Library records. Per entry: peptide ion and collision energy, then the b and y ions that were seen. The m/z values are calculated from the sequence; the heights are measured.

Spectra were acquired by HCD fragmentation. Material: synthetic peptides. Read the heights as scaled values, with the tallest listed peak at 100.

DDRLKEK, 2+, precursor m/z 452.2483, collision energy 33
628.341 / 100 b5, 757.384 / 77 b6, 147.113 / 74 y1, 394.735 / 69 y6^2, 387.162 / 46 b3
379.196 / 28 b6^2, 337.221 / 26 y5^2, 276.155 / 23 y2, 500.246 / 23 b4, 231.061 / 7 b2
404.250 / 5 y3, 517.334 / 4 y4, 673.436 / 2 y5

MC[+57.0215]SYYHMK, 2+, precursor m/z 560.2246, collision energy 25
828.371 / 100 y6, 988.402 / 49 y7, 494.704 / 43 y7^2, 292.078 / 35 b2, 741.339 / 16 y5
578.276 / 14 y4, 415.212 / 12 y3, 278.153 / 11 y2, 842.296 / 9 b6, 147.113 / 6 y1
379.110 / 5 b3, 973.336 / 4 b7, 421.652 / 2 b6^2

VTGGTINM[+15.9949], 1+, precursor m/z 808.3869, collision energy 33
280.096 / 100 y2, 416.214 / 18 b5, 393.180 / 17 y3, 166.053 / 11 y1, 608.271 / 11 y6
529.298 / 9 b6, 315.166 / 8 b4

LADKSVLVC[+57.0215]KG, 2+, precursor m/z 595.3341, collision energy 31
364.165 / 100 y3, 204.134 / 74 y2, 762.418 / 66 y7, 727.435 / 46 b7, 826.503 / 42 b8
463.233 / 37 y4, 614.351 / 36 b6, 538.792 / 32 y10^2, 576.317 / 32 y5, 1005.540 / 30 y9
503.273 / 29 y9^2, 185.128 / 24 b2, 300.155 / 19 b3, 675.386 / 19 y6, 890.513 / 19 y8
986.534 / 19 b9, 1076.577 / 17 y10, 515.282 / 16 b5, 428.250 / 15 b4, 445.760 / 13 y8^2
364.221 / 6 b7^2, 258.145 / 4 b5^2

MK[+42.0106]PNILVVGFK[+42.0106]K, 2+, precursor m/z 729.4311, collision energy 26
1156.709 / 100 y10, 302.153 / 46 b2, 578.858 / 32 y10^2, 832.529 / 9 y7, 521.308 / 7 y4
620.377 / 6 y5, 663.911 / 6 y11^2, 719.445 / 5 y6, 945.613 / 3 y8, 626.333 / 2 b5
1059.656 / 2 y9, 147.113 / 1 y1, 317.218 / 1 y2, 838.486 / 1 b7

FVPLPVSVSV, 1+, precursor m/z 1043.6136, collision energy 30
587.340 / 100 y6, 797.477 / 37 y8, 344.197 / 24 b3, 247.144 / 17 b2, 205.118 / 11 y2
740.434 / 9 b7, 457.281 / 7 b4, 391.219 / 6 y4, 554.334 / 5 b5, 653.402 / 4 b6
700.424 / 4 y7, 839.503 / 3 b8, 896.545 / 1 y9, 926.535 / 1 b9

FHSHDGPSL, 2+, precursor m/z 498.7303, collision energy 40
285.135 / 100 b2, 110.071 / 71 imm H, 341.141 / 55 b6^2, 681.274 / 35 b6, 312.630 / 31 b5^2
316.187 / 24 y3, 132.102 / 23 y1, 372.167 / 19 b3, 219.134 / 13 y2, 389.667 / 12 b7^2
624.253 / 12 b5, 712.326 / 12 y7, 255.116 / 8 b4^2, 509.226 / 7 b4, 625.294 / 7 y6
425.196 / 6 y8^2, 373.208 / 4 y4, 433.183 / 4 b8^2, 488.235 / 3 y5, 849.385 / 2 y8
865.359 / 1 b8

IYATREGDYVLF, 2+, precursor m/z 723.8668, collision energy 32
1168.563 / 100 b10, 1069.495 / 90 b9, 906.432 / 70 b8, 279.170 / 48 y2, 166.086 / 28 y1
1170.579 / 20 y10, 277.155 / 9 b2, 1281.647 / 9 b11, 453.719 / 6 b8^2, 1099.542 / 5 y9
1333.642 / 5 y11, 605.341 / 4 b5, 535.251 / 3 b9^2, 734.383 / 2 b6, 791.405 / 2 b7
998.494 / 2 y8

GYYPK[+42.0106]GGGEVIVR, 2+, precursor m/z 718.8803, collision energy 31
527.306 / 100 y10^2, 1053.605 / 52 y10, 786.447 / 34 y8, 608.838 / 17 y11^2, 956.552 / 11 y9
478.780 / 6 y9^2, 221.092 / 5 b2, 729.425 / 5 y7, 175.119 / 3 y1, 384.155 / 2 b3
387.271 / 2 y3, 486.340 / 2 y4, 1216.668 / 2 y11, 274.187 / 1 y2, 672.404 / 1 y6

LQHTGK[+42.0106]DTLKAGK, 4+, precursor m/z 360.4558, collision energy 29
275.171 / 100 y3, 403.266 / 82 y4, 204.134 / 51 y2, 480.280 / 49 y9^2, 530.803 / 48 y10^2
732.425 / 46 y7, 516.350 / 43 y5, 309.203 / 35 y6^2, 617.398 / 33 y6, 147.113 / 30 y1
399.891 / 22 y11^3, 451.769 / 21 y8^2, 379.209 / 12 b3, 431.570 / 12 b12^3, 366.716 / 11 y7^2
258.679 / 9 y5^2, 411.709 / 7 b7^2, 202.137 / 6 y4^2, 190.108 / 5 b3^2, 923.458 / 5 b8
242.150 / 4 b2, 599.333 / 4 y11^2, 707.383 / 4 b6, 822.410 / 4 b7, 959.552 / 4 y9
442.577 / 3 y12^3, 462.233 / 3 b8^2, 537.278 / 3 b5, 902.531 / 3 y8